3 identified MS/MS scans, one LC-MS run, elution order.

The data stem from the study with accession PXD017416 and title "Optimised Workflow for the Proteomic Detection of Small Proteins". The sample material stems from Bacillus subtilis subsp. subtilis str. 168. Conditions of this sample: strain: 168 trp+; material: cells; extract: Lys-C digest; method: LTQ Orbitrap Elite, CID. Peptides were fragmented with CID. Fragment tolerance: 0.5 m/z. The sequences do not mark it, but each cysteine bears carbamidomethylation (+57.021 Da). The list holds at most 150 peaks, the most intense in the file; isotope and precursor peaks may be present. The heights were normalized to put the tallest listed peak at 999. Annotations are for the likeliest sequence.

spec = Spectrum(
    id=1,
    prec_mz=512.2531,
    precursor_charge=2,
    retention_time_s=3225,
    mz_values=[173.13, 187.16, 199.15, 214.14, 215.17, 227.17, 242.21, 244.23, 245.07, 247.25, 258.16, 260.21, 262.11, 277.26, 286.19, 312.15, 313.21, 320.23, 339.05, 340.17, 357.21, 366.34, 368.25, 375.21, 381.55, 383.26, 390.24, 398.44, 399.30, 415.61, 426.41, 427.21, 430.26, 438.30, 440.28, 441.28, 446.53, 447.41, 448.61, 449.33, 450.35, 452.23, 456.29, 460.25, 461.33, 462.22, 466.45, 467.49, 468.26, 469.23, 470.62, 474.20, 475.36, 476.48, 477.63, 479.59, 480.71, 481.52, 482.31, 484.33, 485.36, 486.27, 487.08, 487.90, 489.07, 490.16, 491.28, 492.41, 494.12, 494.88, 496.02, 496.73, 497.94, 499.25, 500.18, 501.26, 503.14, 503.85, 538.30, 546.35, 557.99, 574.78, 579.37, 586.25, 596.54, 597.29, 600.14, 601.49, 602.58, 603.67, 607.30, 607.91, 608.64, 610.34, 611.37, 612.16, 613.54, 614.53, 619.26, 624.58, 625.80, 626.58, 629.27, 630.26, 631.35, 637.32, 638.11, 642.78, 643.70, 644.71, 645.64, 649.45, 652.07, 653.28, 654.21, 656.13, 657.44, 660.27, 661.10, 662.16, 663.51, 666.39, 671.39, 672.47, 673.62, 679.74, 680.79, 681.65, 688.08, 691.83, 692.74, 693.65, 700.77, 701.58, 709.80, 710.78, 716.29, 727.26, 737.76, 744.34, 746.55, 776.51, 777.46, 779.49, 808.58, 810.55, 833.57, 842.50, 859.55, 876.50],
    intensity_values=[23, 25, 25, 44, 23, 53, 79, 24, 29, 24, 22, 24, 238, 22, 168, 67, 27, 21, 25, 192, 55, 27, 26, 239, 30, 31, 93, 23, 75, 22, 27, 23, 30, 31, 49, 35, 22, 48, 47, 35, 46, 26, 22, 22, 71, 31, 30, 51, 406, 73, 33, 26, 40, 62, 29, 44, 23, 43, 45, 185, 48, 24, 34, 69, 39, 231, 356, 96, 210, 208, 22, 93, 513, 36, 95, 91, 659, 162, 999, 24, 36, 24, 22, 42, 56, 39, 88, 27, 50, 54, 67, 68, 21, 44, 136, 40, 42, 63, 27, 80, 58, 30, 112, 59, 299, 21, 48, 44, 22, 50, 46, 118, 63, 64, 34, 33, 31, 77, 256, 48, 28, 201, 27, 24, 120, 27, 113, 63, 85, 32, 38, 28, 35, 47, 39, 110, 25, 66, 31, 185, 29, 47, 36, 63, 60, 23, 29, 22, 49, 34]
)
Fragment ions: 262.11 is y2, 375.21 is y3, 538.30 is y4, 666.39 is y5, 779.49 is y6, 390.24 is y6++, 340.17 is b3-H2O, 468.26 is b4-H2O, 631.35 is b5-H2O, 744.34 is b6-H2O, 503.14 is p-H2O++
Possible identities:
* EDLQYLDK, 99%
Calculated monoisotopic mass: 1022.4920 Da
Mass error: -0.4 ppm
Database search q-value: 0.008
Order not shown by the fragments: E1-D2, D7-K8

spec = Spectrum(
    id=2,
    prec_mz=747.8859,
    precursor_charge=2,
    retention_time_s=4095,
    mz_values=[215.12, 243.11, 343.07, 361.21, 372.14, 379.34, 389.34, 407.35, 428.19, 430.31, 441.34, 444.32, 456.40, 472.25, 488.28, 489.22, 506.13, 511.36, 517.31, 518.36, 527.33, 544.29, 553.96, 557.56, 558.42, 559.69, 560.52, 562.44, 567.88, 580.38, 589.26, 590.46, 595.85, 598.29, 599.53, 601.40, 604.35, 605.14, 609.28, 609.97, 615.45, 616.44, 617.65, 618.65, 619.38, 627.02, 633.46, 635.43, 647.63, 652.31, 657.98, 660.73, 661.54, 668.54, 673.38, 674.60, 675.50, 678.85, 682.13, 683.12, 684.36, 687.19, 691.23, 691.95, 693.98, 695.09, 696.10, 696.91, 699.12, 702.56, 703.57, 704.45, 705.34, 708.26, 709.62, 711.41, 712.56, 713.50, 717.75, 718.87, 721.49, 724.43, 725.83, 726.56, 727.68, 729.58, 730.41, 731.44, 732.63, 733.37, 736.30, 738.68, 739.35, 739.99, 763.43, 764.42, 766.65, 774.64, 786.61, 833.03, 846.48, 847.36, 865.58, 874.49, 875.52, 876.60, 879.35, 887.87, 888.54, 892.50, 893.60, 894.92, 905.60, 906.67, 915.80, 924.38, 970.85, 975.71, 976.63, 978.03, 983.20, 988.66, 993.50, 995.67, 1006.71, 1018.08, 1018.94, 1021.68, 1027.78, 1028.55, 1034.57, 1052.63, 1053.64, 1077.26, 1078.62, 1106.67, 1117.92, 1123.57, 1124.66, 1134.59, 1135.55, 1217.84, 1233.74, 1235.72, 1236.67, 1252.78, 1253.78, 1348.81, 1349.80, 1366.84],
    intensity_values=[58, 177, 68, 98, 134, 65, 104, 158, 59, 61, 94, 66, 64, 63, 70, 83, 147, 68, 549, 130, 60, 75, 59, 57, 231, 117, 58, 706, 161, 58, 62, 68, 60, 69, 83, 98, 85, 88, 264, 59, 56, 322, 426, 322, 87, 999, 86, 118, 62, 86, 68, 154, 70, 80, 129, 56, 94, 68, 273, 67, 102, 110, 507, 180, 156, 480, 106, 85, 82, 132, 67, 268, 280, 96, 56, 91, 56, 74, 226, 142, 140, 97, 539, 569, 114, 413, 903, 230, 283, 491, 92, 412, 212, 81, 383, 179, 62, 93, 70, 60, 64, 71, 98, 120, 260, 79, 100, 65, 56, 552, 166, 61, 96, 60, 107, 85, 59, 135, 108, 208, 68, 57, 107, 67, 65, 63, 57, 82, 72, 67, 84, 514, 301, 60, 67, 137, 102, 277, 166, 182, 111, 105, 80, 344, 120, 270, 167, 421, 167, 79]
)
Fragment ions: 361.21 is y3, 517.31 is y4, 616.44 is y5, 763.43 is y6, 892.50 is y7, 1052.63 is y8, 1123.57 is y9, 562.44 is y9++, 1252.78 is y10, 627.02 is y10++, 691.23 is y11++, 243.11 is b2, 372.14 is b3, 879.35 is b7, 1134.59 is b9, 1235.72 is b10, 1348.81 is b11, 875.52 is y7-NH3, 1034.57 is y8-H2O, 215.12 is a2, 738.68 is p-H2O++, 518.36 is y4 iso1, 764.42 is y6 iso1, 876.60 is y7-NH3 iso1, 893.60 is y7 iso1, 1053.64 is y8 iso1, 1124.66 is y9 iso1, 1135.55 is b9 iso1, 1236.67 is b10 iso1, 1253.78 is y10 iso1, 1349.80 is b11 iso1
Possible identities:
* IEEACEFVRTLK, 99%
Calculated monoisotopic mass: 1493.7548 Da
Mass error: +1.6 ppm
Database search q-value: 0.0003
Order not shown by the fragments: none

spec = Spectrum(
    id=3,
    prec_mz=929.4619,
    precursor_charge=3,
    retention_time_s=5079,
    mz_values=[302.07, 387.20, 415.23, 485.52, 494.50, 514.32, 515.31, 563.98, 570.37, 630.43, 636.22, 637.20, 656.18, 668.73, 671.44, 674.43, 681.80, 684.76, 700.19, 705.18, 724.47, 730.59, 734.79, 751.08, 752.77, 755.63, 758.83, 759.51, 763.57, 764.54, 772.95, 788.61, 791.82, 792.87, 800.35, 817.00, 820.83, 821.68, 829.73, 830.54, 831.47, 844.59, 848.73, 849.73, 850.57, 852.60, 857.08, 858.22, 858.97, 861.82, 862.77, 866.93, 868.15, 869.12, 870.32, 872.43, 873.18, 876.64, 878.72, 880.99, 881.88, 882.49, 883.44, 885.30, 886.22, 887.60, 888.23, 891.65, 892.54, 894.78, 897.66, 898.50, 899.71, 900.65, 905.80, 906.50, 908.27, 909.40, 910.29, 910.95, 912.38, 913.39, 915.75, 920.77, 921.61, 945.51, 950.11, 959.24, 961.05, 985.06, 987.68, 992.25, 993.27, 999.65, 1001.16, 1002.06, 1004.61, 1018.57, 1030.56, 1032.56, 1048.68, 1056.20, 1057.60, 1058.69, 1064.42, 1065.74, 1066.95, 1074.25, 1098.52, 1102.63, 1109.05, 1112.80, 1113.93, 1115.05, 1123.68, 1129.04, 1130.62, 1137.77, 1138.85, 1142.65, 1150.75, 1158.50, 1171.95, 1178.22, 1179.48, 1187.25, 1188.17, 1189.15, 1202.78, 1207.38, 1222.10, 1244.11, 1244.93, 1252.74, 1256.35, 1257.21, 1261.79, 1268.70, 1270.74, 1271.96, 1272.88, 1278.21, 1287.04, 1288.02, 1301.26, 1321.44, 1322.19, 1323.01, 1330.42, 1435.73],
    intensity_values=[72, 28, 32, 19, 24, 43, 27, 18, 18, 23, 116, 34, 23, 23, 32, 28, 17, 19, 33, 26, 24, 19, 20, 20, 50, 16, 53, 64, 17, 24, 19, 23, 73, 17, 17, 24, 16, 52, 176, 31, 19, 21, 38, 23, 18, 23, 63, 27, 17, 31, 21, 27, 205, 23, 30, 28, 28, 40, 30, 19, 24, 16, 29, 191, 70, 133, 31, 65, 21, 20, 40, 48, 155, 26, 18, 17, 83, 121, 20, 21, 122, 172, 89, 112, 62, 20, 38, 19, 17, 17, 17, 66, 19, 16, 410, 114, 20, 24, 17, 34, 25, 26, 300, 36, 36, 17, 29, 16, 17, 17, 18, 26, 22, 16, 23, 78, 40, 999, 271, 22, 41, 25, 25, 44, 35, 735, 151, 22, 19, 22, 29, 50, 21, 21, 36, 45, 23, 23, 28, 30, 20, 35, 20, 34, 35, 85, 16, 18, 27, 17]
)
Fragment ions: 1270.74 is y11, 636.22 is y11++, 920.77 is y17++, 302.07 is b3, 415.23 is b4, 514.32 is b5, 674.43 is b6, 1018.57 is b9, 885.30 is y16++ or y24-H2O+++
Possible identities:
* DADIVCICAGANQKPGETRLELVEK, 90%
Calculated monoisotopic mass: 2785.3739 Da
Mass error: -3.6 ppm
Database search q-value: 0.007
Order not shown by the fragments: D1-D3, I7-C8, G10-K14, P15-K25